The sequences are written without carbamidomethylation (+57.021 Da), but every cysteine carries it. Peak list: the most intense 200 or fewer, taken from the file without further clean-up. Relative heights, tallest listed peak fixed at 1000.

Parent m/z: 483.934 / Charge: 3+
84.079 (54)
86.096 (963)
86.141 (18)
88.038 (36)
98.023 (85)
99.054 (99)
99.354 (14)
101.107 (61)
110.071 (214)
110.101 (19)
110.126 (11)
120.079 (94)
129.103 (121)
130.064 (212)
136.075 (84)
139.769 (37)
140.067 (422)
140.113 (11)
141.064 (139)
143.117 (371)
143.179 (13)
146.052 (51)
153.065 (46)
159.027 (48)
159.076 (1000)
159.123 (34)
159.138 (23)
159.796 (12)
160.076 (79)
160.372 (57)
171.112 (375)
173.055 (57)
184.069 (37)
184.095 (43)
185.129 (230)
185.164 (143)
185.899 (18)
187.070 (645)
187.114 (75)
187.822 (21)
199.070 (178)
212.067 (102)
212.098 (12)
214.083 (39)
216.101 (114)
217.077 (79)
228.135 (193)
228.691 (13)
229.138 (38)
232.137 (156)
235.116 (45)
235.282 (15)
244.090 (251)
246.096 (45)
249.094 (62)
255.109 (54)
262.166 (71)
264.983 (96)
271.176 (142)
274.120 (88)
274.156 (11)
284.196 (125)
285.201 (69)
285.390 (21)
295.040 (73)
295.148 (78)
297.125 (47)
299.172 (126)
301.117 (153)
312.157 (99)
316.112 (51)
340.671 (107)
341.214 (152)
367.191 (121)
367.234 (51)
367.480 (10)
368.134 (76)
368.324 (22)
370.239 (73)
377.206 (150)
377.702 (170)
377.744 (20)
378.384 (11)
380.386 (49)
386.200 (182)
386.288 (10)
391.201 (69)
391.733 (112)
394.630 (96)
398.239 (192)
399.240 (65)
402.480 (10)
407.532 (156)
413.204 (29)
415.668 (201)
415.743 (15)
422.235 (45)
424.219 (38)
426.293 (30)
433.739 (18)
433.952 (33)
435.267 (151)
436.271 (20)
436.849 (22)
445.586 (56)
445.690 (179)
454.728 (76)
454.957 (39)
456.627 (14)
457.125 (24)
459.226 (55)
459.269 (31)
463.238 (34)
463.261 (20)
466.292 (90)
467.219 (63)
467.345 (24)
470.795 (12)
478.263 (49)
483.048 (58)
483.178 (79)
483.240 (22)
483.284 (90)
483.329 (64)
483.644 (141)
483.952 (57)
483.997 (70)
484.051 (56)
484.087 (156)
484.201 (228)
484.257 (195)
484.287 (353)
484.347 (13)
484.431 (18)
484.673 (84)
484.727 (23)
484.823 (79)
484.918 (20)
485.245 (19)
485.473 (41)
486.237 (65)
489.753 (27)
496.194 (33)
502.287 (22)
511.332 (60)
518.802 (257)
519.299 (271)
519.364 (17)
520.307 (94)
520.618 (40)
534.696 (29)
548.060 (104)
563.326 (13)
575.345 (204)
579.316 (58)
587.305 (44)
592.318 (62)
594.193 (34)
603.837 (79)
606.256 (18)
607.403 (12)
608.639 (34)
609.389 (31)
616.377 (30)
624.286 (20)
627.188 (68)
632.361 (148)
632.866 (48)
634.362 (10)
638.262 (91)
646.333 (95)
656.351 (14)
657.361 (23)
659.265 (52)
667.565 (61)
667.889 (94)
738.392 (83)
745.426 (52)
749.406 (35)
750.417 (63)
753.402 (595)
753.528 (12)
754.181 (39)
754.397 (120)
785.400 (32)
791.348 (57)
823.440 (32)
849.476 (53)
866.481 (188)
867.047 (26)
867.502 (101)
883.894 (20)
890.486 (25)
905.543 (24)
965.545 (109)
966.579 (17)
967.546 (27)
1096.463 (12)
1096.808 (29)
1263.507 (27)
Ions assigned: y3 = 422.24, y4 = 519.30, y5 = 656.35, y6 = 753.40, y6^2+ = 377.21, y7 = 866.48, y7^2+ = 433.74, y8 = 965.55, y9^2+ = 518.80, y10^2+ = 575.35, y12^2+ = 632.36, y13^2+ = 667.89, b2 = 187.07, b3 = 244.09, b4 = 301.12, y1-H2O = 129.10, y7-NH3 = 849.48, b6-H2O = 467.22, b12-H2O^2+ = 579.32, a1 = 88.04, a2 = 159.08, a3 = 216.10, parent-NH3^3+ = 478.26, int GI-CO = 143.12, int GI = 171.11, int IA = 185.13, int GGI = 228.14, int PH = 235.12, int IAV = 284.20, int AGGI = 299.17, immonium K-NH3 = 84.08, immonium L/I = 86.10, immonium K = 101.11, immonium H = 110.07, immonium F = 120.08, int GGI M+1 = 229.14, y4 M+1 = 520.31, y12^2+ M+1 = 632.87
First choice: DAGGIAVIPHPFQK
Certainty: 99%
Mods: none | Calculated monoisotopic mass: 1448.7776 Da | Matched intensity: 43% | From protein: Histidinol phosphatase (HFX_1048, I3R3F4) | Residues whose order the peaks leave open: F12-K14

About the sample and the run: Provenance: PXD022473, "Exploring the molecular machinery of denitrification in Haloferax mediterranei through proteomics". Species: Haloferax mediterranei ATCC 33500. Recorded for this sample: strain: R-4 (ATCC 33500); material: membrane fraction (detergent micelles); genotype: wild type; treatment: anaerobic with 50 mM nitrate (denitrifying); time: 6 days anaerobic incubation; medium: 20% salt water with 0.5% yeast extract; extract: Triton X-100 solubilised membrane proteins; method: reversed-phase peptide LC, positive ESI QTOF, Auto MS/MS. Digest: trypsin. Fragmentation was done with CID.